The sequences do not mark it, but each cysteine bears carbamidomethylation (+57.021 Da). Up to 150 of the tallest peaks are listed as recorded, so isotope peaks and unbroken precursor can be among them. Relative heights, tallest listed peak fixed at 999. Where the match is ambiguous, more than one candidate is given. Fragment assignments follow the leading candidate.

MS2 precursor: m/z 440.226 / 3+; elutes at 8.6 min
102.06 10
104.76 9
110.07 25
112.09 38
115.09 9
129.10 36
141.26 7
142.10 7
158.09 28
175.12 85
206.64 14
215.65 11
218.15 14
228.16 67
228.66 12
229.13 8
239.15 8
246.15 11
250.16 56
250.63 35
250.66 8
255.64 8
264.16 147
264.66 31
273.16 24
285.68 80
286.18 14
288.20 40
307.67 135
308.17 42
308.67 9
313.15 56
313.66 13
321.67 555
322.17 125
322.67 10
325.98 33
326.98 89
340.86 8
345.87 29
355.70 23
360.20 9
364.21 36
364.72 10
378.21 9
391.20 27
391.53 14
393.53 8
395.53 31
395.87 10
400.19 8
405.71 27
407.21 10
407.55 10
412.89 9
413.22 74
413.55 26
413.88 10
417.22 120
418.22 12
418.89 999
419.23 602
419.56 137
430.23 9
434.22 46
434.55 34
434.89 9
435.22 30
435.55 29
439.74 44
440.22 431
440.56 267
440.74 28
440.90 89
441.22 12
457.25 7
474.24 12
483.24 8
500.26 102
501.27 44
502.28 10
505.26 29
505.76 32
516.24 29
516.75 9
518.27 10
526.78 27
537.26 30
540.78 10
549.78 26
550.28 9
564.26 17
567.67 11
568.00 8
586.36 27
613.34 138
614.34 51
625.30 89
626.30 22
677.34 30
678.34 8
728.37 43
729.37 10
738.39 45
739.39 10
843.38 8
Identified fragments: 175.12 [y1+], 246.15 [y2+], 360.20 [y3+], 417.22 [y4+], 564.26 [y5+], 677.34 [y6+], 206.64 [b3++], 264.16 [b4++], 321.67 [b5++], 378.21 [b6++], 537.26 [b9++], 158.09 [y1-NH3+], 229.13 [y2-NH3+], 400.19 [y4-NH3+], 500.26 [y5-CH4SO+], 613.34 [y6-CH4SO+], 728.37 [y7-CH4SO+], 239.15 [b2-NH3+], 625.30 [b5-NH3+], 313.15 [b5-NH3++], 738.39 [b6-NH3+], 418.89 [parent-CH4SO+++], 434.22 [parent-H2O+++], 440.22 [parent+++], 112.09 [immonium R-NH3], 264.66 [b4++ iso1], 313.66 [b5-NH3++ iso1], 322.17 [b5++ iso1], 322.67 [b5++ iso2], 418.22 [y4+ iso1], 419.23 [parent-CH4SO+++ iso1], 419.56 [parent-CH4SO+++ iso2], 434.55 [parent-H2O+++ iso1], 434.89 [parent-H2O+++ iso2], 440.56 [parent+++ iso1], 440.90 [parent+++ iso2], 501.27 [y5-CH4SO+ iso1], 614.34 [y6-CH4SO+ iso1], 626.30 [b5-NH3+ iso1], 678.34 [y6+ iso1], 729.37 [y7-CH4SO+ iso1], 739.39 [b6-NH3+ iso1]
Candidate: VRRDDLM(ox)GNAR
Confidence: 99%
Monoisotopic mass: 1317.6572 Da; Explained intensity: 74%; Cleavages seen: 8 of 10; Protein match: Zinc metalloendopeptidase (FRAAL4107, Q0RIC1); Protein positions: 433-443; Species: Frankia alni; Observed mass: 1317.656 Da; Order not fixed by the main ion series: V1-R3

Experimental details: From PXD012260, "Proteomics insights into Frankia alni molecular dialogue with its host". Organism of origin: Frankia alni ACN14a. Conditions of this sample: strain: ACN14a. Digestion protease: trypsin. Acquisition instrument: Q Exactive.